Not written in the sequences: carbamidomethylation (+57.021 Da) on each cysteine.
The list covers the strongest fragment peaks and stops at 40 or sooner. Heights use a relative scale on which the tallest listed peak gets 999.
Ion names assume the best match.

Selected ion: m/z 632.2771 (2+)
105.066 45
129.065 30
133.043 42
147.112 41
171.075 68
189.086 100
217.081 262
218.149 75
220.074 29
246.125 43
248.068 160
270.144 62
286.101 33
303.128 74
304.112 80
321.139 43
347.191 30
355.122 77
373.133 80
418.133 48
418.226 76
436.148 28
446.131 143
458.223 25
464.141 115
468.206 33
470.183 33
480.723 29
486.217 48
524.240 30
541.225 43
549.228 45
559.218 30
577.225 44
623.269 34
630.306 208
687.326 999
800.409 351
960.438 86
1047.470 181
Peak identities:
immonium C(cam)	133.043
y1	147.112
a2	189.086
b2	217.081
y2	218.149
int. SC-CO	220.074
int. SC	248.068
b3-H2O	286.101
b3	304.112
y3	347.191
y4	418.226
a4	436.148
b4-H2O	446.131
b4	464.141
y9++	480.723
y10++	524.240
a5	549.228
b5-H2O	559.218
b5	577.225
prec-H2O++	623.269
y6	630.306
y7	687.326
y8	800.409
y9	960.438
y10	1047.470
Best match: TDSCIGPDAEAK (confidence 0.99)
PTMs: only the fixed ones
Molecular formula: C50H82N14O22S
Theoretical neutral mass: 1262.5449 Da
Mass error: -4.1 ppm
Matched intensity: 81%
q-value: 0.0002
Observed mass: 1262.540 Da
Order not shown by the fragments: T1-D2, P7-D8

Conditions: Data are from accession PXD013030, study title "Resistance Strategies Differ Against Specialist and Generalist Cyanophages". The sample: organism: Synechococcus; treatment: cyanophage infection. Proteins were proteolysed with trypsin. These are HCD spectra acquired on Q Exactive.